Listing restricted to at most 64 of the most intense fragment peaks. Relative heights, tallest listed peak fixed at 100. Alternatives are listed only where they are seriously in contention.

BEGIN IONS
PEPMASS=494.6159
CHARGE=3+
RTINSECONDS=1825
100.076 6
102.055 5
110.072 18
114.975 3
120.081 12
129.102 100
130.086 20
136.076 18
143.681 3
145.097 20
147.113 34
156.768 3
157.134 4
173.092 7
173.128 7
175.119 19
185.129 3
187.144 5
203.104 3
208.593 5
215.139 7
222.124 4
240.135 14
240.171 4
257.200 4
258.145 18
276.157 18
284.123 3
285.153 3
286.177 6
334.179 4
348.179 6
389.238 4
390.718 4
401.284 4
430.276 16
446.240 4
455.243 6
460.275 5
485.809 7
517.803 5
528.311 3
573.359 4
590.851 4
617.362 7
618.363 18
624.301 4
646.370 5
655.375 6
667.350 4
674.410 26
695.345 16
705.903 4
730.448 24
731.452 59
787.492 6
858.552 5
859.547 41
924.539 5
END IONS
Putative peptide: ATEKQHITLALEK
Match confidence: 0.99
Modified residues: none; Chemical formula: C65H112N18O21; Error: +0.6 ppm; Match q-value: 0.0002; Source protein: MICOS complex subunit MIC60 (IMMT, Q16891); Protein positions: 424-436; Residues the ladder does not order: K4-Q5
Annotation:
147.113 y1
276.157 y2
389.238 y3
460.275 y4
573.359 y5
674.410 y6
787.492 y7
924.539 y8
590.851 y10²⁺
655.375 y11²⁺
705.903 y12²⁺
173.092 b2
695.345 b6
348.179 b6²⁺
455.243 b8²⁺
129.102 y1-H2O
130.086 y1-NH3
258.145 y2-H2O
517.803 y9-H2O²⁺
646.370 y11-H2O²⁺
284.123 b3-H2O
446.240 b8-H2O²⁺
145.097 a2
667.350 a6
286.177 TLA internal
102.055 Imm-E
110.072 Imm-H

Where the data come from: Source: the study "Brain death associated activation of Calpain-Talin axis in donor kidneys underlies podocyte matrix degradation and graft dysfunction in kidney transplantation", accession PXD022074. Sample: Homo sapiens. Conditions of this sample: run type: fraction series; material: kidney cortex biopsy, pooled; fraction: gel slice 08. Protease: trypsin. Analysis was carried out on Q Exactive HF.